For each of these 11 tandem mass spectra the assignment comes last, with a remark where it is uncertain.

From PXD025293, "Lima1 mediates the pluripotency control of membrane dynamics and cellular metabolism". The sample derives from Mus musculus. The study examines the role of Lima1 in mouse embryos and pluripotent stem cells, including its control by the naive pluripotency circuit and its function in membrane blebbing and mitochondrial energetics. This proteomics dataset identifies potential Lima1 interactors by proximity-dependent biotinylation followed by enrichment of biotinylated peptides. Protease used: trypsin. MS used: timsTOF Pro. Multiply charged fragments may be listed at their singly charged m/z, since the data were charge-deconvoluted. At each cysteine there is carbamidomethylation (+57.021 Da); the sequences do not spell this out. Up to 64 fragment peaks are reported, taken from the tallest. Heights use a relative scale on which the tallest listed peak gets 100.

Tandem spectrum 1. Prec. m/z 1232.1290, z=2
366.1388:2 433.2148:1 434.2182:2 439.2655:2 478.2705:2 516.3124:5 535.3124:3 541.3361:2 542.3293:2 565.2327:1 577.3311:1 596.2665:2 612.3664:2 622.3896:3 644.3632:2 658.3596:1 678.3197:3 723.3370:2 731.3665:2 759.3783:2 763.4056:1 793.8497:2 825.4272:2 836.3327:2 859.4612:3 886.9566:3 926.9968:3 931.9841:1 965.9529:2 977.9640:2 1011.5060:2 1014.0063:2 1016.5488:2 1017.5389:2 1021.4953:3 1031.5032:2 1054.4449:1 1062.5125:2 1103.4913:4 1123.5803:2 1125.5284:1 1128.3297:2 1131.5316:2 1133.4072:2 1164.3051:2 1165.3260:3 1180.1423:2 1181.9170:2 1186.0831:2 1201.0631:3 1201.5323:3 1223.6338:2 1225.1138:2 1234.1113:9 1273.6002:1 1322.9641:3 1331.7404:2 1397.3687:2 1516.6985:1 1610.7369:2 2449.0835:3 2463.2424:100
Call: VQVLTAGSLM[Oxidation]GVGDM[Oxidation]ISQQLVER
Reliability: 0.90
Not ruled out: none close
Labelled peaks:
516.3124 y4
541.3361 b5
612.3664 b6
644.3632 y5
859.4612 y7
1016.5488 b10
1223.6338 parent-NH3^2
1273.6002 y11-H2O
2463.2424 parent

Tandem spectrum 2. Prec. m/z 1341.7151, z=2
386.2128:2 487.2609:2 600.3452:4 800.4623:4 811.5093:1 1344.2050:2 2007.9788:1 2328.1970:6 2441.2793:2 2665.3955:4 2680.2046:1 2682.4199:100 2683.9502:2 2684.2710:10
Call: LQLPVFLQQM[Oxidation]QNPESLSILTNPR
Reliability: 0.90
Not ruled out: none close
Labelled peaks:
386.2128 y3
487.2609 y4
600.3452 y5
800.4623 y7
811.5093 b7
2328.1970 y20
2441.2793 y21
2682.4199 parent

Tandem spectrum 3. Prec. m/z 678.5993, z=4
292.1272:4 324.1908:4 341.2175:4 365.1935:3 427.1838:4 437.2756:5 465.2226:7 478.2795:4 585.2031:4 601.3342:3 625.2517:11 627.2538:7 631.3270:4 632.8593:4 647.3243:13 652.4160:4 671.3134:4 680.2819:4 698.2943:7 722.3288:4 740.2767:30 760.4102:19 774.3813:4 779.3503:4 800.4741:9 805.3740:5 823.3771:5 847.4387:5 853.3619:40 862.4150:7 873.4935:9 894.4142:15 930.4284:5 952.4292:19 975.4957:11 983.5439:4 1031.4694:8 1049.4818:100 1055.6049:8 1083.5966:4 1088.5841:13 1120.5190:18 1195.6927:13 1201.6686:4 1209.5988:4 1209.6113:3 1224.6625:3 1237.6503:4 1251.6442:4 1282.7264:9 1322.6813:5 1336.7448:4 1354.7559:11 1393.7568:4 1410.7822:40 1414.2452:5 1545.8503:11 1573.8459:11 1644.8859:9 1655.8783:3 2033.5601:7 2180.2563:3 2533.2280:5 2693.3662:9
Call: unassigned

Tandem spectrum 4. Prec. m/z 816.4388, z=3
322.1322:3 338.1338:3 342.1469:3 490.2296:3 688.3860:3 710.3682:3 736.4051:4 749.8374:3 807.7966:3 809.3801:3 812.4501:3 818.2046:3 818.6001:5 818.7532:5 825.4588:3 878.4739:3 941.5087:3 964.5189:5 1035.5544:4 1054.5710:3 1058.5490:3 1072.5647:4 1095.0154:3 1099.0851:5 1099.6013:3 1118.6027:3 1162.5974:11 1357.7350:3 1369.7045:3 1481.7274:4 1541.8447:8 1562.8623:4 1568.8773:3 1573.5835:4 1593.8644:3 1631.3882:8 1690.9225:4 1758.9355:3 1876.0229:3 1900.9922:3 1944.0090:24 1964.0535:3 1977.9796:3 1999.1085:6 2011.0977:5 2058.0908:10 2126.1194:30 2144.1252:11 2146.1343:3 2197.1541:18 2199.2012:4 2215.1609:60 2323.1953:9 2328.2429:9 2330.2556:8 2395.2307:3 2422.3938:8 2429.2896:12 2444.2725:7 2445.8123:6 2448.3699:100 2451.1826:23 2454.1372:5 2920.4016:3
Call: unidentified

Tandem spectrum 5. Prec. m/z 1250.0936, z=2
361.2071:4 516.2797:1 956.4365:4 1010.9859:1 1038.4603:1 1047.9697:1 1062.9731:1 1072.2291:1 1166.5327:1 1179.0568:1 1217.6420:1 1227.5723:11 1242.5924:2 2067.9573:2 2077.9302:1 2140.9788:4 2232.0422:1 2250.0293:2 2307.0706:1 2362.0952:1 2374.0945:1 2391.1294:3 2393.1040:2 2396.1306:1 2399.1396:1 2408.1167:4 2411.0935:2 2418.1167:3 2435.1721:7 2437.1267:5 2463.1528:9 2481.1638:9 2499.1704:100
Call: unassigned

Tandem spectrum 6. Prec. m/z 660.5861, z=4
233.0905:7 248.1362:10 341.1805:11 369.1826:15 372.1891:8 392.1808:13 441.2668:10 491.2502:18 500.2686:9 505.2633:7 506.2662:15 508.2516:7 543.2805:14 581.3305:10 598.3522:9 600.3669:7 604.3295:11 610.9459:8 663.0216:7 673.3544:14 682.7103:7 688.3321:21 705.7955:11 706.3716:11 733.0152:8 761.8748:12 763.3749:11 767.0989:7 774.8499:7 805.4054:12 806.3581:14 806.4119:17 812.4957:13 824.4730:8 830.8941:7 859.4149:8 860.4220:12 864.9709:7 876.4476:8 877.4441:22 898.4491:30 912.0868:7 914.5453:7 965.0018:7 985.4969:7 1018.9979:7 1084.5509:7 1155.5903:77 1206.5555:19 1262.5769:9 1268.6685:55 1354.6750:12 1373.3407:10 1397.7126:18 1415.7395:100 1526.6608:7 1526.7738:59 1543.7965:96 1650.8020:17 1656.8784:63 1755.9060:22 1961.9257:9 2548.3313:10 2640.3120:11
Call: no confident match

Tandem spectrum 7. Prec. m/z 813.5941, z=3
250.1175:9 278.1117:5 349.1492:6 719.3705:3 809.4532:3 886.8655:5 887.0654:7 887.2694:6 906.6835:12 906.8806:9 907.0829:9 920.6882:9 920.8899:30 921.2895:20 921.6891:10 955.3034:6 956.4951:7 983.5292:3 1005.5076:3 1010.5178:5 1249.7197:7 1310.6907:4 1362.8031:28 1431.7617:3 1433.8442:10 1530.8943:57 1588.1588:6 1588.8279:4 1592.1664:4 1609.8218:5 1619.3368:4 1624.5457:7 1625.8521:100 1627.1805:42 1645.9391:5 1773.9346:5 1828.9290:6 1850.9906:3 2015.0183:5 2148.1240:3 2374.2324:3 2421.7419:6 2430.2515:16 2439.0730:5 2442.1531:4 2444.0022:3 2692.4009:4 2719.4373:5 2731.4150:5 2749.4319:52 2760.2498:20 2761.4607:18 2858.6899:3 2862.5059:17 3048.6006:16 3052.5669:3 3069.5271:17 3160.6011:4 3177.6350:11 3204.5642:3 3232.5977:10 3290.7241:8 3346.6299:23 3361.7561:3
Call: no peptide assigned

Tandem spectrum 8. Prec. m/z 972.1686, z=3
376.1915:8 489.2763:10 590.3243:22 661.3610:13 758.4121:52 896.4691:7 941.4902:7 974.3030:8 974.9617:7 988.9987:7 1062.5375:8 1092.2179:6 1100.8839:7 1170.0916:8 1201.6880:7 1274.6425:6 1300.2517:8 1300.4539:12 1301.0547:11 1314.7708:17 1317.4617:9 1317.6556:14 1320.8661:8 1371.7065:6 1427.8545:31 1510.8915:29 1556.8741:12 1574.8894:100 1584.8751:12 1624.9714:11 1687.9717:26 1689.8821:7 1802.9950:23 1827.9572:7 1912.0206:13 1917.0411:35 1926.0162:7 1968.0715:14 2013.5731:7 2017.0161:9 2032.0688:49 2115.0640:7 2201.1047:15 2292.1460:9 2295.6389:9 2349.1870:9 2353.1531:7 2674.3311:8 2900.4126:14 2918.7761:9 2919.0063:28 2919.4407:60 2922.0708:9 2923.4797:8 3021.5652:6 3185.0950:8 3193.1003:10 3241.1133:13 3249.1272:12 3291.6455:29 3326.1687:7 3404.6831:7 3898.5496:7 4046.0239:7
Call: no reliable match

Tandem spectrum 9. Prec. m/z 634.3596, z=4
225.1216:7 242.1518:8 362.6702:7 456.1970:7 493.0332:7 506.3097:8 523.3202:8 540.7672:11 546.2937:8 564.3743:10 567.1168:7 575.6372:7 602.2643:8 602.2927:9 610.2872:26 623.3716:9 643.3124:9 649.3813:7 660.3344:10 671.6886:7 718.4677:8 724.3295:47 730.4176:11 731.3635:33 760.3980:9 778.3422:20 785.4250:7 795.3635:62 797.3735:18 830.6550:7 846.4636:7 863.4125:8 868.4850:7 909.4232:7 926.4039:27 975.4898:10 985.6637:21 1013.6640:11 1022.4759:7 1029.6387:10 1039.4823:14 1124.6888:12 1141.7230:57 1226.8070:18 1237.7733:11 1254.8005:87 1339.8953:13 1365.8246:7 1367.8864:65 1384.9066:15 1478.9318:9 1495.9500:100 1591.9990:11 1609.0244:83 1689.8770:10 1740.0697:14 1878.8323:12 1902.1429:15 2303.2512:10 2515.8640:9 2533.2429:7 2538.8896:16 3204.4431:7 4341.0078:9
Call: unknown

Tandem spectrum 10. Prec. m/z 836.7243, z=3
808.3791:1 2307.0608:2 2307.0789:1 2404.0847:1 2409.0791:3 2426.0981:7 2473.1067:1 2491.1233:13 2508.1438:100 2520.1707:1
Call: unassigned

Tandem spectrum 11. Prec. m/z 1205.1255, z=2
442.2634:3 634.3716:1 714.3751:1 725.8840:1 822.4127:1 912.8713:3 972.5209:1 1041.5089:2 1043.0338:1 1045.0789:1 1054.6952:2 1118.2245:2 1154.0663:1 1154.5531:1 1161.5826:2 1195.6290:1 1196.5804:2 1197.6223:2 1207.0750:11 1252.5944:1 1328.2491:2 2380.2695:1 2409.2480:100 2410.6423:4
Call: none found